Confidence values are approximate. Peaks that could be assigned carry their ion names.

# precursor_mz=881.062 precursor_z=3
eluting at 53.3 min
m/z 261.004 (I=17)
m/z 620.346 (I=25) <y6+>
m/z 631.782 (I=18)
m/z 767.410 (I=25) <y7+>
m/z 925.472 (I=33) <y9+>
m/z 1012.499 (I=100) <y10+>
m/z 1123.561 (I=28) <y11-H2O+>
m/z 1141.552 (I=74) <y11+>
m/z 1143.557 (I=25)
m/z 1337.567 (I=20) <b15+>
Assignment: NGGQTNGHAAAAGDDYESGTFTSGSLR
Match confidence: 0.60
Lower-ranked matches: -
Neutral mass: 2640.164 Da

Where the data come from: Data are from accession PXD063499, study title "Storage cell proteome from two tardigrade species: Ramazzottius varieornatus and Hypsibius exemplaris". The study covers Ramazzottius varieornatus and Hypsibius exemplaris. The sample: material: storage cells; treatment: starved 48 h. The proteins underwent trypsin digestion. For these measurements the instrument was Orbitrap Exploris 480 and fragmentation was done by HCD.